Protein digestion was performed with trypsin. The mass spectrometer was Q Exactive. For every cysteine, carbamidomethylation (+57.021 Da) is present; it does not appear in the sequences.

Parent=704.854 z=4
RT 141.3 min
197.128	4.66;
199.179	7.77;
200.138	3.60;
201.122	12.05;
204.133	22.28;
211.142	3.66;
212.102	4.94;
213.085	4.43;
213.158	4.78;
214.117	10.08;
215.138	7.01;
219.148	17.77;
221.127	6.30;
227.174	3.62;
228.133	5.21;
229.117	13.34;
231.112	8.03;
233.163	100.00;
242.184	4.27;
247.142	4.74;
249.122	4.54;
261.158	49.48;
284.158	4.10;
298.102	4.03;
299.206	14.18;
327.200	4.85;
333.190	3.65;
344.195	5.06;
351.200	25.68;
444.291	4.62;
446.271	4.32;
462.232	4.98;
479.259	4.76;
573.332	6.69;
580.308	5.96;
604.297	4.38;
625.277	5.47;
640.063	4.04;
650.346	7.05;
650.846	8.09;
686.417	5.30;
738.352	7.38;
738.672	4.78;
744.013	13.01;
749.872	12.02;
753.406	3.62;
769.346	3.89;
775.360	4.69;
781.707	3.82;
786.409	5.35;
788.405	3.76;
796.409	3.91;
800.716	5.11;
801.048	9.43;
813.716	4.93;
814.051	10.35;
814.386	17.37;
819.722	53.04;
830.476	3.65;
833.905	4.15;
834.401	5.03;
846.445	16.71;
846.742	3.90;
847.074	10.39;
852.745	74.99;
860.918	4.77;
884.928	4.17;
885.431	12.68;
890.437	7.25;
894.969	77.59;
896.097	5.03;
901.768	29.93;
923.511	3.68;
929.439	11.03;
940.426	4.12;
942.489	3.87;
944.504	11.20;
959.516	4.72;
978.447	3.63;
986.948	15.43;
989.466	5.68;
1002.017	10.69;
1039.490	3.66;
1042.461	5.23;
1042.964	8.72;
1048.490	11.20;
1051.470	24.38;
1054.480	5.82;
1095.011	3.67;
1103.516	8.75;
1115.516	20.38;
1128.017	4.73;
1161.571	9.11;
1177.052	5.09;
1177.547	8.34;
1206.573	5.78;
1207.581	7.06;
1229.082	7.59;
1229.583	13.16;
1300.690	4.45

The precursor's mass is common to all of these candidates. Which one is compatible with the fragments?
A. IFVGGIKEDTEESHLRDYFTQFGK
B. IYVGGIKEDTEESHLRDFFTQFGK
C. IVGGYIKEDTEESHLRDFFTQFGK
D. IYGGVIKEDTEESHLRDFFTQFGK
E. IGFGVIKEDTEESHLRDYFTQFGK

A, that is, IFVGGIKEDTEESHLRDYFTQFGK. Matched b and y ion counts: 21 for A, 8 for B, 9 for C, 7 for D and 16 for E.

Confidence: 0.99
Fragment matches: {"204.13": "y2+", "351.20": "y3+", "479.26": "y4+", "580.31": "y5+", "890.44": "y7+", "1161.57": "y9+", "749.87": "y12++", "814.39": "y13++", "929.44": "y15++", "986.95": "y16++", "1051.47": "y17++", "1115.52": "y18++", "744.01": "y18+++", "781.71": "y19+++", "800.72": "y20+++", "1229.08": "y21++", "819.72": "y21+++", "852.75": "y22+++", "901.77": "y23+++", "261.16": "b2+", "959.52": "b9+", "333.19": "y3-H2O+", "462.23": "y4-NH3+", "1042.46": "y17-H2O++", "1042.96": "y17-NH3++", "942.49": "b9-NH3+", "233.16": "a2+", "214.12": "internal-VGG", "219.15": "internal-FV-CO", "221.13": "internal-FT-CO", "228.13": "internal-GGI", "231.11": "internal-FT-H2O", "242.18": "internal-IK", "247.14": "internal-FV", "249.12": "internal-FT", "299.21": "internal-GIK", "327.20": "internal-VGGI", "801.05": "y20+++ M+1", "1229.58": "y21++ M+1"}